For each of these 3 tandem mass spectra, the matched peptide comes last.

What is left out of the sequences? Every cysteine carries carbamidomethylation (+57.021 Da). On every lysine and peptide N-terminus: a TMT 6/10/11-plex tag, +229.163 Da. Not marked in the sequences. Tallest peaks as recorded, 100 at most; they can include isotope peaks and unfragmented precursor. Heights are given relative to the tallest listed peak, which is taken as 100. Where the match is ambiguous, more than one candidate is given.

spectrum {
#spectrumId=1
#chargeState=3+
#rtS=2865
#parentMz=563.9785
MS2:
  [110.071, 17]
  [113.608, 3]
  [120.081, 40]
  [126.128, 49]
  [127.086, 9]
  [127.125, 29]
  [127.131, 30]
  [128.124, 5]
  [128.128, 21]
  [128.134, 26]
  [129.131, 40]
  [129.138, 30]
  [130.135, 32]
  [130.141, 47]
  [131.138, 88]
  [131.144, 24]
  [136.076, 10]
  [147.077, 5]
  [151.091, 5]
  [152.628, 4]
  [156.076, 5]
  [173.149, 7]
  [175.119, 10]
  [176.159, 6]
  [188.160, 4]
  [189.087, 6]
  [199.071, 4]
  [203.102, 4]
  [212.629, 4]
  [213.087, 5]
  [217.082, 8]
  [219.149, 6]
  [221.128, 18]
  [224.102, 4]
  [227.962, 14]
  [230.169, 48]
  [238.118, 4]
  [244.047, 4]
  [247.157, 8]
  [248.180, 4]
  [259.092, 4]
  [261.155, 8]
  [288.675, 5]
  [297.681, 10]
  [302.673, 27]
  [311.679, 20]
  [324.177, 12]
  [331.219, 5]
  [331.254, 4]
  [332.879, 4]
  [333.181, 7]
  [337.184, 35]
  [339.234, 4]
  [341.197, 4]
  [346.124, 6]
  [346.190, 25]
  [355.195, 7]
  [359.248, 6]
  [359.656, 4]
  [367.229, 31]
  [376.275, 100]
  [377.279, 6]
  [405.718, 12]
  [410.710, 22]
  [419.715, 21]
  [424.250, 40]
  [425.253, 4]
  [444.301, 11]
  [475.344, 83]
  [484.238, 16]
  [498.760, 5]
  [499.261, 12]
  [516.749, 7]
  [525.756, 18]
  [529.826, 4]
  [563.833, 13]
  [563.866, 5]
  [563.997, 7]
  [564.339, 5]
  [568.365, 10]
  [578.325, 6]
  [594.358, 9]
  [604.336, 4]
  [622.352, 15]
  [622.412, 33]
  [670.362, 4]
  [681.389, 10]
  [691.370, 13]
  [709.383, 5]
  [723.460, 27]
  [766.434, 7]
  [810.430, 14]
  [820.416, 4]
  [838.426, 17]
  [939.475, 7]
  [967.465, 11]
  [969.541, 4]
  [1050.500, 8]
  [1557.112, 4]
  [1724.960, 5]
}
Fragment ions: 376.28 -> y1 | 475.34 -> y2 | 622.41 -> y3 | 723.46 -> y4 | 367.23 -> b1 | 424.25 -> b2 | 212.63 -> b2++ | 261.16 -> b3++ | 622.35 -> b4 | 311.68 -> b4++ | 709.38 -> b5 | 355.20 -> b5++ | 838.43 -> b6 | 419.72 -> b6++ | 967.47 -> b7 | 484.24 -> b7++ | 359.25 -> y1-NH3 | 604.34 -> b4-H2O | 302.67 -> b4-H2O++ | 691.37 -> b5-H2O | 346.19 -> b5-H2O++ | 820.42 -> b6-H2O | 410.71 -> b6-H2O++ | 1050.50 -> b8-H2O | 525.76 -> b8-H2O++ | 339.23 -> a1 | 594.36 -> a4 | 681.39 -> a5 | 810.43 -> a6 | 939.48 -> a7 | 189.09 -> internal-TS | 199.07 -> internal-SE-H2O | 217.08 -> internal-SE | 259.09 -> internal-EE | 346.12 -> internal-SEE | 110.07 -> immonium H | 120.08 -> immonium F | 230.17 -> intact tag | 126.13 -> reporter ion | 127.13 -> reporter ion | 127.13 -> reporter ion | 128.12 -> reporter ion | 128.13 -> reporter ion | 128.13 -> reporter ion | 129.13 -> reporter ion | 129.14 -> reporter ion | 130.14 -> reporter ion | 130.14 -> reporter ion | 131.14 -> reporter ion | 131.14 -> reporter ion | 377.28 -> y1 13C | 425.25 -> b2 13C
Putative peptide: HGPTSEETFVK
Certainty: near certain, 99%

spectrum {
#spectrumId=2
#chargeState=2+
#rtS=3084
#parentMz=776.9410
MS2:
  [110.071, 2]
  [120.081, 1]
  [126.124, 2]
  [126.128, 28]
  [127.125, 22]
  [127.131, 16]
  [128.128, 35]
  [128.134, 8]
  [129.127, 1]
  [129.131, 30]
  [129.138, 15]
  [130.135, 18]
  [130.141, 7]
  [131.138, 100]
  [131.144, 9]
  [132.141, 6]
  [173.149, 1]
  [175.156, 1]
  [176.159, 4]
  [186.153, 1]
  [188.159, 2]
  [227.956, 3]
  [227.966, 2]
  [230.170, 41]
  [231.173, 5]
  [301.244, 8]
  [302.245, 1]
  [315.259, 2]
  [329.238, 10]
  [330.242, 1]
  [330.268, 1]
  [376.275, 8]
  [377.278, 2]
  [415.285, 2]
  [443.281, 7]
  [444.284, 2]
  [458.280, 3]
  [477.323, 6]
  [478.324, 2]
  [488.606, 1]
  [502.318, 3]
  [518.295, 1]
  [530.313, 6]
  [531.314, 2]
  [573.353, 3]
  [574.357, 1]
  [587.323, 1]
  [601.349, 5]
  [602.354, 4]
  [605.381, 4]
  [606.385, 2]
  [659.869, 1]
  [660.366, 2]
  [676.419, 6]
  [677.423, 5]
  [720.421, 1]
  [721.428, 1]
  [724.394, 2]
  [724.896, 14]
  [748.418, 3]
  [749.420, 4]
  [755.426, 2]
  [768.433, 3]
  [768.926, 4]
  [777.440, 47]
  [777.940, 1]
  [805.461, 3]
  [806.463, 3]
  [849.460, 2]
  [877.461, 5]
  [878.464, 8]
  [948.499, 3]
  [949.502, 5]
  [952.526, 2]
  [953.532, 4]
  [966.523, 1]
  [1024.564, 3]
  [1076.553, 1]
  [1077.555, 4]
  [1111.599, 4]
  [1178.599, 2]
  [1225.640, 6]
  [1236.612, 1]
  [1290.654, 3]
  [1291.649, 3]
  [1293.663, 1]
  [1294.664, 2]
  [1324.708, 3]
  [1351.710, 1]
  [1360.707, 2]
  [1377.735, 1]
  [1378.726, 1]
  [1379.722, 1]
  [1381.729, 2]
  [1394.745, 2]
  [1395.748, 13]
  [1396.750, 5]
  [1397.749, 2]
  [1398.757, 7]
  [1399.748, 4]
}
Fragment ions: 376.28 -> y1 | 477.32 -> y2 | 605.38 -> y3 | 676.42 -> y4 | 805.46 -> y5 | 952.53 -> y6 | 329.24 -> b1 | 443.28 -> b2 | 530.31 -> b3 | 601.35 -> b4 | 748.42 -> b5 | 877.46 -> b6 | 948.50 -> b7 | 1076.55 -> b8 | 301.24 -> a1 | 415.29 -> a2 | 502.32 -> a3 | 573.35 -> a4 | 720.42 -> a5 | 849.46 -> a6 | 768.43 -> precursor-NH3++ | 120.08 -> immonium F | 230.17 -> intact tag | 126.12 -> reporter ion | 126.13 -> reporter ion | 127.13 -> reporter ion | 127.13 -> reporter ion | 128.13 -> reporter ion | 128.13 -> reporter ion | 129.13 -> reporter ion | 129.13 -> reporter ion | 129.14 -> reporter ion | 130.14 -> reporter ion | 130.14 -> reporter ion | 131.14 -> reporter ion | 131.14 -> reporter ion | 132.14 -> reporter ion 13C | 231.17 -> intact tag 13C | 302.25 -> a1 13C | 330.24 -> b1 13C | 377.28 -> y1 13C | 444.28 -> b2 13C | 478.32 -> y2 13C | 531.31 -> b3 13C | 574.36 -> a4 13C | 602.35 -> b4 13C | 606.39 -> y3 13C | 677.42 -> y4 13C | 806.46 -> y5 13C
Putative peptide: VNSAFEAQTK
Certainty: near certain, 99%

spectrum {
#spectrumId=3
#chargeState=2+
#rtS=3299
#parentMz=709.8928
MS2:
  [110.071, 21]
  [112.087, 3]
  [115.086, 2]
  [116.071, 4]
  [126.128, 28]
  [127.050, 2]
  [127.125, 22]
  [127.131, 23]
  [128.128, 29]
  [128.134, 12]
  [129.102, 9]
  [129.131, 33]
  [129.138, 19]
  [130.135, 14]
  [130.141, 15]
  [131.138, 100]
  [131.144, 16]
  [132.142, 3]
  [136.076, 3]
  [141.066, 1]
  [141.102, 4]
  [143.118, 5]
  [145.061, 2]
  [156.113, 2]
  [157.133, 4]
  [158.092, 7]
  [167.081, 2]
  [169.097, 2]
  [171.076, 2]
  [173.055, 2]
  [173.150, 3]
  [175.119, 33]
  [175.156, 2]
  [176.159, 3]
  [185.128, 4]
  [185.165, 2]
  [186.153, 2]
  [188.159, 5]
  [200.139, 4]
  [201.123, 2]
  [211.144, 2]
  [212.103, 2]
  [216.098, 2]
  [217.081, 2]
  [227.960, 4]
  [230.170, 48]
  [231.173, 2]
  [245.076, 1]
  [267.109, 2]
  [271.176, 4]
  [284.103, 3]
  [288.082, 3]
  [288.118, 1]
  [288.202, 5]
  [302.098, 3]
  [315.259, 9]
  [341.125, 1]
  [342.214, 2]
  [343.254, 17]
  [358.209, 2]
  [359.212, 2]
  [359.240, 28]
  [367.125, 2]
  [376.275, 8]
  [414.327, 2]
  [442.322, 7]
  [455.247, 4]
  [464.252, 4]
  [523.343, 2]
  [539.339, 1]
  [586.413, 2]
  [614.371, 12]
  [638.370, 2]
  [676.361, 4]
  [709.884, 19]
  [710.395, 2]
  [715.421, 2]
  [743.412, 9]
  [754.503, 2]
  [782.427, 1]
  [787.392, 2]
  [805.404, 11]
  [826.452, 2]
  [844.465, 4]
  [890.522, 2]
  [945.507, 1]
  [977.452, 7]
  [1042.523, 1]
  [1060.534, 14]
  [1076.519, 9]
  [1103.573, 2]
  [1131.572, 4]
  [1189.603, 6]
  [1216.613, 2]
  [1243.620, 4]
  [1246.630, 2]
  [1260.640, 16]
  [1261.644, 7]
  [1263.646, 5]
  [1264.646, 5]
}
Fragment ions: 175.12 -> y1 | 288.20 -> y2 | 359.24 -> y3 | 676.36 -> y6 | 805.40 -> y7 | 977.45 -> y9 | 1076.52 -> y10 | 343.25 -> b1 | 442.32 -> b2 | 614.37 -> b4 | 743.41 -> b5 | 844.47 -> b6 | 945.51 -> b7 | 1060.53 -> b8 | 1131.57 -> b9 | 158.09 -> y1-NH3 | 271.18 -> y2-NH3 | 342.21 -> y3-NH3 | 787.39 -> y7-H2O | 826.45 -> b6-H2O | 1042.52 -> b8-H2O | 315.26 -> a1 | 414.33 -> a2 | 715.42 -> a5 | 1103.57 -> a9 | 709.88 -> precursor++ | 145.06 -> internal-GD-CO | 157.13 -> internal-AL-CO | 173.06 -> internal-GD | 185.13 -> internal-AL | 217.08 -> internal-TD | 245.08 -> internal-DE | 288.12 -> internal-TDA | 302.10 -> internal-GDE | 112.09 -> immonium R-NH3 | 230.17 -> intact tag | 126.13 -> reporter ion | 127.13 -> reporter ion | 127.13 -> reporter ion | 128.13 -> reporter ion | 128.13 -> reporter ion | 129.13 -> reporter ion | 129.14 -> reporter ion | 130.14 -> reporter ion | 130.14 -> reporter ion | 131.14 -> reporter ion | 131.14 -> reporter ion | 132.14 -> reporter ion 13C | 231.17 -> intact tag 13C
Putative peptide: LVGDETTDALR
Certainty: very likely, 90%

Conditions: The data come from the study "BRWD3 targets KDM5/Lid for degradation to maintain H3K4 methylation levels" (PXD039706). Sample origin: Drosophila melanogaster. 18-24 h embryos lysed in NP40 buffer; anti-HA magnetic bead IP; methanol/chloroform precipitation, trypsin digestion, TMT10plex labelling, pooled; MudPIT (C18/SCX) nanoLC-MS/MS with data-dependent HCD on Orbitrap. Sample details: material: embryos; time: 18-24 h after egg laying; extract: anti-HA immunoprecipitation; mixed conditions: BRWD3-HA IP and Oregon-R control IP, 3 replicates each. The peptides come from proteins digested with trypsin. MS/MS on Orbitrap Fusion, fragmentation by HCD.